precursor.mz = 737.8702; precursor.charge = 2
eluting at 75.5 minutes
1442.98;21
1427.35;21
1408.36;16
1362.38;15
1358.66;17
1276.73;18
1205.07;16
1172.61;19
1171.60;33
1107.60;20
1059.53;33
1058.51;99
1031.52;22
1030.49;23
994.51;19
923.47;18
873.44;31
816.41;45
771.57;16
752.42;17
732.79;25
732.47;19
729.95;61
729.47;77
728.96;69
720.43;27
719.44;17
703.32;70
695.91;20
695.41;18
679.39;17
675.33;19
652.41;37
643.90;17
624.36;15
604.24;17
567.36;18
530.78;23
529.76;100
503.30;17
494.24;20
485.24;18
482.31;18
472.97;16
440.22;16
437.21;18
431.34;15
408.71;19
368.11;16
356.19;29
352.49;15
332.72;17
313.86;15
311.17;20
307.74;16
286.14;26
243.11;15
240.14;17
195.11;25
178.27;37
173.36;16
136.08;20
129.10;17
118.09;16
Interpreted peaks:
* 118.09 = y1
* 243.11 = int(GNA)
* 286.14 = y3-H2O
* 356.19 = int(LGNA)
* 408.71 = b7^2
* 437.21 = b8^2
* 494.24 = b9^2
* 529.76 = b10^2
* 675.33 = a6
* 703.32 = b6
* 816.41 = b7
* 873.44 = b8
* 923.47 = b9-CH4SO
* 994.51 = b10-CH4SO
* 1058.51 = b10
* 1107.60 = b11-CH4SO
* 1171.60 = b11
Peptide matches:
  RM[Oxidation]ENGVLGNALEGV | high, 98%
Molecular formula: C60H103N19O22S | Theoretical neutral mass: 1473.7246 Da | Bonds covered: 7 of 13 | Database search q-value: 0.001 | Source protein: Nuclear autoantigenic sperm protein (NASP, P49321) | Protein positions: 100-113 | Taxon: Homo sapiens | Neutral mass: 1473.726 Da | Order taken from the database: R1-V6, E12-G13

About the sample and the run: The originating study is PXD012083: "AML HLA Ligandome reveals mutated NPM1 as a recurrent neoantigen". Sample source (organism): Homo sapiens. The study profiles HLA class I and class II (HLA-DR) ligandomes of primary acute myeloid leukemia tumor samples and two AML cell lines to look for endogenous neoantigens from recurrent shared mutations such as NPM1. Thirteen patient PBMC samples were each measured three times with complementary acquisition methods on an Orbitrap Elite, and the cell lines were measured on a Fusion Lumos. No protease was used to prepare these peptides. Fragmentation was carried out by HCD.